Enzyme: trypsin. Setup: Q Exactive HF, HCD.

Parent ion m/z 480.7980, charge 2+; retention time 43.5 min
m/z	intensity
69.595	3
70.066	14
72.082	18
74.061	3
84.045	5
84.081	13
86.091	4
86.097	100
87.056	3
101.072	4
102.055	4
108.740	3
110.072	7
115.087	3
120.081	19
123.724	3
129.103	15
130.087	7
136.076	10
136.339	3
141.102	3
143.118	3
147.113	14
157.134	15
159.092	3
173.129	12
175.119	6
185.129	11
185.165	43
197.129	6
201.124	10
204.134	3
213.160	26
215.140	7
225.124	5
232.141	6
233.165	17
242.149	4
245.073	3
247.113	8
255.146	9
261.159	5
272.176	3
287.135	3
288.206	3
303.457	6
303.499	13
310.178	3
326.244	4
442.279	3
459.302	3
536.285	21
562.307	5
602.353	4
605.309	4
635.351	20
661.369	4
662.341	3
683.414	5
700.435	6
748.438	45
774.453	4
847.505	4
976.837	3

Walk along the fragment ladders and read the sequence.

The precursor sits at m/z 480.7980 with charge 2+, so the neutral mass is 959.581 Da.

y-ion series, C-terminus onward, starting at 19.018 (water plus a proton):
y1 175.119: +156.101 = R
y2 272.176: +97.057 = P
y4 536.285: +264.109 = a gap that fits T + Y (order open)
y5 635.351: +99.066 = V
y6 748.438: +113.087 = L/I
y7 847.505: +99.067 = V
Last y -> MH+ (whole peptide): 113.08 = L/I

b ions: N-terminus first, starting mass one proton (1.007):
b2 213.160: +212.153 = a gap that fits L/I + V (order open)
b3 326.244: +113.084 = L/I

These steps get as far as LVLV<264.109>PR, leaving the gaps open. Any L could be I.

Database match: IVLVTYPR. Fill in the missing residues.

264.109: TY, 264.111 by calculation
Peptide mass: 959.580 Da (calculated).

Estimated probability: 99%
Identified fragments: 175.12 [y1], 272.18 [y2], 536.29 [y4], 635.35 [y5], 748.44 [y6], 847.51 [y7], 213.16 [b2], 326.24 [b3], 255.15 [y2-NH3], 185.17 [a2], 173.13 [int(VT-CO)], 201.12 [int(VT)], 70.07 [imm(P)], 72.08 [imm(V)], 74.06 [imm(T)], 86.10 [imm(L/I)], 136.08 [imm(Y)]